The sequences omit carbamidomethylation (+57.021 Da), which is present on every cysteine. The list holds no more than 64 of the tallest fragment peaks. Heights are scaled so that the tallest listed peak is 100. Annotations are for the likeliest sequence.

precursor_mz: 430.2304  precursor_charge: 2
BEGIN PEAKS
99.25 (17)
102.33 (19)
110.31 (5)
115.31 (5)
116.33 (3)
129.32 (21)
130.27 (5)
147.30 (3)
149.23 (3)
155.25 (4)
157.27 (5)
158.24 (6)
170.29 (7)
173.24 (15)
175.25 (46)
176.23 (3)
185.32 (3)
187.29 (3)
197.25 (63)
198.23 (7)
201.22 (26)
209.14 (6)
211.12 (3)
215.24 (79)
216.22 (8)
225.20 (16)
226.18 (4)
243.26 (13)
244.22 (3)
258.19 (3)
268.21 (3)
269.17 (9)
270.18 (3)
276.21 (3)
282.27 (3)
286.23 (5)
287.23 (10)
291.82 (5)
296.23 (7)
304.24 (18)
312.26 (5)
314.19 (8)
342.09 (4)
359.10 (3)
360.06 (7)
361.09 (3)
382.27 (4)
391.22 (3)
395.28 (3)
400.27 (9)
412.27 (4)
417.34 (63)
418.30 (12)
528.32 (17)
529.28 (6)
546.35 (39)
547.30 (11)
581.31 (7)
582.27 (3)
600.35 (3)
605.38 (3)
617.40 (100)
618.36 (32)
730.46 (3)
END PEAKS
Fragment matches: y1 at 175.25, y2 at 304.24, y3 at 417.34, y4 at 546.35, y5 at 617.40, y6 at 730.46, b2 at 243.26, b3 at 314.19, y1-18 at 157.27, y1-17 at 158.24, y2-17 at 287.23, y3-17 at 400.27, y4-18 at 528.32, y5-17 at 600.35, b2-18 at 225.20, b3-18 at 296.23, a2 at 215.24, y3 isotope at 418.30, y4 isotope at 547.30, y5 isotope at 618.36
Top candidate: EIAELER [0.99]
PTMs: none | Formula: C36H62N10O14 | Precursor mass error: +1.8 ppm | Intensity explained: 60% | Bonds covered: 6 of 6

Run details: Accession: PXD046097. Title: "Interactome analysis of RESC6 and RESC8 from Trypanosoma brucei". Sample origin: Trypanosoma brucei. Peptides were generated by digestion with trypsin. The measurements used Orbitrap Fusion Lumos as the mass spectrometer and HCD for fragmentation. MS2 resolution: low (0.5 m/z tolerance).